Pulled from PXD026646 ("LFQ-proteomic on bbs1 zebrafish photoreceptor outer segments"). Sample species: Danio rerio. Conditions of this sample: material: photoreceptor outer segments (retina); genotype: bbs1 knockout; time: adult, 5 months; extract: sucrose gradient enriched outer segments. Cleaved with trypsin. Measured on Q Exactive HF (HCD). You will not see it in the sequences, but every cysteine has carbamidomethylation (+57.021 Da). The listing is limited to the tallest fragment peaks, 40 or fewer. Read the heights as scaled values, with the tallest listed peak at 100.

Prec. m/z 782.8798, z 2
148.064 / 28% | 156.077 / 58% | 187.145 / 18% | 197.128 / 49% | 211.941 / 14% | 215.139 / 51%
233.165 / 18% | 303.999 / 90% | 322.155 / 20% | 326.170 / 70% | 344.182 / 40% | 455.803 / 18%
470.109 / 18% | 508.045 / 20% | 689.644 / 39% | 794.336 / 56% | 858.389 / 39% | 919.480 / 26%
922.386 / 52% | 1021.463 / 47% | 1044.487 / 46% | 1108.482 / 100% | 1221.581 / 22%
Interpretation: LTELSVQDEEVM(ox)R, 99%
Share of listed intensity explained: 45%; Protein: Mitochondrial import inner membrane translocase subunit Tim10 (timm10, Q6DI06); Species: Danio rerio; Order not fixed by the main ion series: L1-T2, L4-S5, D8-V11, M12-R13
Peak annotations: 326.170 is b3-H2O, 794.336 is y6, 922.386 is y7, 215.139 is b2, 197.128 is b2-H2O, 1021.463 is y8, 344.182 is b3, 1221.581 is y10, 322.155 is y2, 187.145 is a2